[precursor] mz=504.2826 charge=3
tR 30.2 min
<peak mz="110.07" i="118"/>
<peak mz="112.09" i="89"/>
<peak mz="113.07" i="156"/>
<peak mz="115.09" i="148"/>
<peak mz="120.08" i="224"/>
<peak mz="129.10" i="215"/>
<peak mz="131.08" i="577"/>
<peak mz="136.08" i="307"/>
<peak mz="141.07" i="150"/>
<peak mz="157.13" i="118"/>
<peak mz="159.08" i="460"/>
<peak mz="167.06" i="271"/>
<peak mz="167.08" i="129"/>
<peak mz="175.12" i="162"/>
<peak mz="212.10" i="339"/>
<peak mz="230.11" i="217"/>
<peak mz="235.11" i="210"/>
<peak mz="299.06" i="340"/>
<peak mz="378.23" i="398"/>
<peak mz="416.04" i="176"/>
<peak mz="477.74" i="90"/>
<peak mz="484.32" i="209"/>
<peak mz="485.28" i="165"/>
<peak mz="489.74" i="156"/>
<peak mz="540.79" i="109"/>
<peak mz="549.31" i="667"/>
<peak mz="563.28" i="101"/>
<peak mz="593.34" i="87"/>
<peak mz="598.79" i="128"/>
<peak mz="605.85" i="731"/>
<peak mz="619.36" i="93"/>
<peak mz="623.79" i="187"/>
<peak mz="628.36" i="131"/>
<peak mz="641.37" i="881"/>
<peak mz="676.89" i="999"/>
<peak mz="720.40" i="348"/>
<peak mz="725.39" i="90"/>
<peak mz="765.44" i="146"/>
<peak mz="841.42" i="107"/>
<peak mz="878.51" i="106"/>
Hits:
1. ASAAIQVDRDIVRP - near certain
Mods: none
Formula: C64H111N21O21
Monoisotopic mass: 1509.8263 Da
Mass error: -0.2 ppm
Intensity explained: 61%
Cleavages seen: 9 of 13
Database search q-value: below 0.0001
Protein match: Tat pathway signal sequence domain protein (CCNA_01424, A0A0H3C6H8)
Location: 151-164
Neutral mass: 1509.826 Da
Order taken from the database: R9-D10, I11-P14
Marked peaks:
y4: 484.32
y6²⁺: 378.23
y8²⁺: 485.28
y9²⁺: 549.31
y10²⁺: 605.85
y12²⁺: 676.89
y13²⁺: 720.40
b2: 159.08
b3: 230.11
b7: 641.37
y9-NH3²⁺: 540.79
b2-H2O: 141.07
b3-H2O: 212.10
a2: 131.08
immonium R-NH3: 112.09

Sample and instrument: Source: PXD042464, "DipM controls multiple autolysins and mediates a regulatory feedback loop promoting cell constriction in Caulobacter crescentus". Source organism: Caulobacter vibrioides. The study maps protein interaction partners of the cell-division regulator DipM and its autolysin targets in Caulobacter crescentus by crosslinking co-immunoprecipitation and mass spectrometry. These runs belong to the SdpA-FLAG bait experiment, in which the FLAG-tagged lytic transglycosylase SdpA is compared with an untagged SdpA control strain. The protease here was trypsin. These are HCD spectra acquired on Q Exactive Plus.